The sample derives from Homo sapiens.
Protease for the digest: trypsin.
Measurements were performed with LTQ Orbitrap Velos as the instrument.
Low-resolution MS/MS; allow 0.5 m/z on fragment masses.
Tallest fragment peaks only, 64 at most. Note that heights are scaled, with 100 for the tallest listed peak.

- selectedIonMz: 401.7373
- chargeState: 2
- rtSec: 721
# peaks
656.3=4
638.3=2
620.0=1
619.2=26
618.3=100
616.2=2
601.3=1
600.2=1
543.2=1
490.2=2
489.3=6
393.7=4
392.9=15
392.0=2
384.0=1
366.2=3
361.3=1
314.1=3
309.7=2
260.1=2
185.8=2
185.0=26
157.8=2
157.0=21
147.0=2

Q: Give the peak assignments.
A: 147.0 is y1 +K, 260.1 is y2 +I, 489.3 is y4 +QT, 618.3 is y5 +E, 366.2 is y6²⁺ +I, 185.0 is b2 +AI, 314.1 is b3 +E, 543.2 is b5 +QT, 656.3 is b6 +I, 638.3 is b6-H2O, 157.0 is a2, 392.9 is precursor-H2O²⁺, 490.2 is y4 M+1, 619.2 is y5 M+1

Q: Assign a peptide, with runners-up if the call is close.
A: AIEQTIK (0.99)

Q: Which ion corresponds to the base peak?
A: The signal at m/z 618.3 is annotated y5: the last 5 residues (EQTIK), charge 1+.

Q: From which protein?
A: Complement C3 (C3, P01024), residues 1564 to 1570.